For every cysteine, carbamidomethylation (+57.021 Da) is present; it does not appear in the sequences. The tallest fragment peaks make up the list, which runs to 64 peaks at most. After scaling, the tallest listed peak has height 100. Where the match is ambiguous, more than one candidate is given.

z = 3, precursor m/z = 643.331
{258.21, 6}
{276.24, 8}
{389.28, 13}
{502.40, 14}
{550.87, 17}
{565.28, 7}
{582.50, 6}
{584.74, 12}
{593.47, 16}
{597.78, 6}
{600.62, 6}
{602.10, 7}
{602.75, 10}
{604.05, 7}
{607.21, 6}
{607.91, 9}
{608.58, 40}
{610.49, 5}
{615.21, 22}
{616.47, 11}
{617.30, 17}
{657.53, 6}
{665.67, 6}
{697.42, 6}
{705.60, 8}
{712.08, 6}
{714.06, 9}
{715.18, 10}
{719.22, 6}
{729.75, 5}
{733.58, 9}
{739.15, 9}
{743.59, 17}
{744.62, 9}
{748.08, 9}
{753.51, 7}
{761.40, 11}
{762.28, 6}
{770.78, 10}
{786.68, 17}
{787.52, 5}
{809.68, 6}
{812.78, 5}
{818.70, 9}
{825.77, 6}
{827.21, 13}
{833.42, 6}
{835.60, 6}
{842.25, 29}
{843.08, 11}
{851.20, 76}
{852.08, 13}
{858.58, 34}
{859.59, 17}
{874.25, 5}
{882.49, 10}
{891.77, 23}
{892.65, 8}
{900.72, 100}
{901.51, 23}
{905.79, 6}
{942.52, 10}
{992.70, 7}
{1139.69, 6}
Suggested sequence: KVENE[Dehydrated]DMNKDQILLEK - about even, 50%; else KVENED[Dehydrated]MNKDQILLEK - less likely, 30%; else KVE[Dehydrated]NEDMNKDQILLEK - less likely, 5%
The doubt is over which residue is modified.
Precursor neutral mass: 1926.971 Da
Fragment annotation for the first candidate:
mz,ion
276.24,y2
389.28,y3
502.40,y4
743.59,y6
858.58,y7
550.87,y9^2
616.47,y10^2
786.68,y13^2
851.20,y14^2
900.72,y15^2
697.42,b6
942.52,b8
593.47,b10^2
657.53,b11^2
714.06,b12^2
770.78,b13^2
827.21,b14^2
258.21,y2-H2O
565.28,b5-NH3
761.40,b13-H2O^2
882.49,b15-H2O^2
891.77,b15^2 or y15-H2O^2
744.62,y6 13C
859.59,y7 13C

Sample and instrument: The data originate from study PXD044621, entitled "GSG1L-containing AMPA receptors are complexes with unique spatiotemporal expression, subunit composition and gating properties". The sample originates from Rattus norvegicus. The study characterises AMPA receptor complexes containing the auxiliary subunit GSG1L in rat brain. GSG1L-containing complexes were affinity purified from solubilized brain membranes of wild-type rats with three anti-GSG1L antibodies, with GSG1L knockout brain as negative control, and co-purified proteins were quantified by LC-MS/MS. Conditions of this sample: material: brain membranes; extract: affinity purified protein complexes, in-gel tryptic digest. Proteolysis was carried out with trypsin. Acquisition was done on LTQ Orbitrap Elite. MS2 resolution: low (0.5 m/z tolerance).